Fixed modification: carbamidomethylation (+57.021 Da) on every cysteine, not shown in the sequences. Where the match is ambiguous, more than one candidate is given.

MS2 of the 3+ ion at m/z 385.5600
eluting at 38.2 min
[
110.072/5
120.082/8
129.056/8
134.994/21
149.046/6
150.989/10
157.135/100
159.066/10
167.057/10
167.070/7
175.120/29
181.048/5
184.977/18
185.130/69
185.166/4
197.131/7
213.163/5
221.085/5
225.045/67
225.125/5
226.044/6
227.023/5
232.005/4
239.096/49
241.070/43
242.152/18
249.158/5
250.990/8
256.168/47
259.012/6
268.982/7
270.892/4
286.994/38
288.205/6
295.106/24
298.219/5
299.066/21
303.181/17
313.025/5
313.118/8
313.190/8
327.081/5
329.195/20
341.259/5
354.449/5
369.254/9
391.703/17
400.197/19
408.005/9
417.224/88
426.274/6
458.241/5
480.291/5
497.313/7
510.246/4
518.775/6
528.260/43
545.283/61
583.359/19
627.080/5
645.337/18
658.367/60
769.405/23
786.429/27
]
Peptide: ALALQLQNQR
Chance of being right: 90%
Competing matches: none in contention
Matched intensity: 54%
Backbone bonds with an ion: 8 of 9
Protein match: Sentrin-specific protease 1 (SENP1, Q9P0U3)
Identified fragments:
- a(2), 157.135
- y(1), 175.120
- b(2), 185.130
- LQ internal, 242.152
- b(3), 256.168
- y(2), 303.181
- ALQ internal, 313.190
- a(4), 341.259
- b(4), 369.254
- y(3)-NH3, 400.197
- y(3), 417.224
- LALQ internal, 426.274
- b(5)-NH3, 480.291
- b(5), 497.313
- y(4)-NH3, 528.260
- y(4), 545.283
- y(5), 658.367
- y(6)-NH3, 769.405
- y(6), 786.429

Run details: Biological source: Homo sapiens. Protein digestion was performed with trypsin. The experiment used HCD for fragmentation.